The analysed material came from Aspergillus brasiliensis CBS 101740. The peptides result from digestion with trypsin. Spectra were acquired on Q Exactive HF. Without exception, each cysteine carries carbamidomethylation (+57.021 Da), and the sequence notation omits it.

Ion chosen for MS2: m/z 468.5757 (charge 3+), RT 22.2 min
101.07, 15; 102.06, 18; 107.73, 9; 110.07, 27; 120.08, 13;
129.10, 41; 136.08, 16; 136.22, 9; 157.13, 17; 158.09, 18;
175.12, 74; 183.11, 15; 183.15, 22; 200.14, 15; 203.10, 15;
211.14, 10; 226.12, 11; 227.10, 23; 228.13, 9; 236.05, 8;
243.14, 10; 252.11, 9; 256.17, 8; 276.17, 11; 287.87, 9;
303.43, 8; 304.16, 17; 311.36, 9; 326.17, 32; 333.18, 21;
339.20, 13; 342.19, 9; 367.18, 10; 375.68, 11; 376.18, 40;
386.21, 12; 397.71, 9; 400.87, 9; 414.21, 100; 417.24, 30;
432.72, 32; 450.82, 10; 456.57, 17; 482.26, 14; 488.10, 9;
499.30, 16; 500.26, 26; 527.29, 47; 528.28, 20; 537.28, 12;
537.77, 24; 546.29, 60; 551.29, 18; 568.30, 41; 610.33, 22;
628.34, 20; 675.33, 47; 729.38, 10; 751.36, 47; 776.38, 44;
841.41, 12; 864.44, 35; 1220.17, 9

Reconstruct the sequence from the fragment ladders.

Neutral precursor mass: 1402.705 Da, from m/z 468.5757 at charge 3+.

Starting from water plus a proton (19.018), the y series reads from the C-terminus:
y1 175.12: +156.10 = R
y2 304.16: +129.04 = E
y3 417.24: +113.08 = L/I
y4 546.29: +129.05 = E
y5 675.33: +129.04 = E
y6 776.38: +101.05 = T
Remainder from the last y ion to MH+: 627.33 = a stretch that the mass alone does not identify

b series, reading in from the N-terminus, initial value a proton (1.007):
b? 414.21: +413.20 = a stretch that the mass alone does not identify
b? 527.29: +113.08 = L/I
b? 628.34: +101.05 = T

Sequence with mass gaps: (413.20 Da)LTTEELER. L = Leu or Ile.

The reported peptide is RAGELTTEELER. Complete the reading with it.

413.20 = RAGE (calculated 413.202)
Its calculated mass is 1402.705 Da, and the precursor gives 1402.705.

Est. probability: 99%
Identified fragments:
ion	m/z
immonium E	102.06
y1-NH3	158.09
y1	175.12
y2	304.16
a4	386.21
b4	414.21
y3	417.24
a5	499.30
b5	527.29
y4	546.29
b6-H2O	610.33
b6	628.34
y5	675.33
y6	776.38
b8-NH3	841.41